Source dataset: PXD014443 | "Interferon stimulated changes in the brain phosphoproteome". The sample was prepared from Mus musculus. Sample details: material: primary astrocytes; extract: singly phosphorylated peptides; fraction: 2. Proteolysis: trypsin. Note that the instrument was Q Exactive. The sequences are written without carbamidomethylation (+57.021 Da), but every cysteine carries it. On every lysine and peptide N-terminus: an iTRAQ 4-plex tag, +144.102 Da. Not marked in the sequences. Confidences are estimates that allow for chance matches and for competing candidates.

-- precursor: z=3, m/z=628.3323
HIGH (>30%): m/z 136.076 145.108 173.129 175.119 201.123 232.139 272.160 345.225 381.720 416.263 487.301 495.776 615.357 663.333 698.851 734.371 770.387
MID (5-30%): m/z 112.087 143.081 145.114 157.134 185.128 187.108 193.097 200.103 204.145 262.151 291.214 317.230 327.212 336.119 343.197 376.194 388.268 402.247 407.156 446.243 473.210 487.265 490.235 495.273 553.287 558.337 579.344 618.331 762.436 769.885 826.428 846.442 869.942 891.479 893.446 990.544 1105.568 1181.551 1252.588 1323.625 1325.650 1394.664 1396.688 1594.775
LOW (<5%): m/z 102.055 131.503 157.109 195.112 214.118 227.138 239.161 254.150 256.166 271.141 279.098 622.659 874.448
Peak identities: 102.055 E immonium; 112.087 R-NH3 immonium; 136.076 Y immonium; 143.081 int AA; 145.108 intact tag; 157.109 y1-H2O; 157.134 int LA-CO; 175.119 y1; 185.128 int LA; 200.103 int AAG; 204.145 a1; 214.118 int AAA; 232.139 b1; 256.166 int LAA; 262.151 y2; 271.141 int AAAG; 279.098 int YD; 317.230 a2; 327.212 b2-H2O; 336.119 int GYD; 345.225 b2; 376.194 y3; 381.720 y5++; 388.268 a3; 402.247 int EK; 407.156 int AGYD; 416.263 b3; 446.243 y6++; 473.210 y4-NH3; 487.265 y7-NH3++; 487.301 b4; 490.235 y4; 495.776 y7++; 553.287 y8++; 558.337 b5; 615.357 b6; 622.659 prec-NH3+++; 663.333 y10++; 698.851 y11++; 734.371 y12++; 762.436 y5; 769.885 y13++; 770.387 y13++ isotope; 826.428 y14++; 874.448 y6-NH3; 891.479 y6; 893.446 b8; 990.544 y7; 1105.568 y8; 1325.650 y10; 1396.688 y11
Leading candidate: SLAAAGYDVEKNNSR
Assignment confidence: confident
Modified residues: only the fixed ones; Chemical formula: C74[13C]6H131N23[15N]2O27; Calculated mass: 1881.9788 Da; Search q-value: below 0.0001; Protein: Histone H1.1 (H1-1, P43275); Position in protein: 67-81; Neutral mass: 1881.975 Da; Residues whose order the peaks leave open: none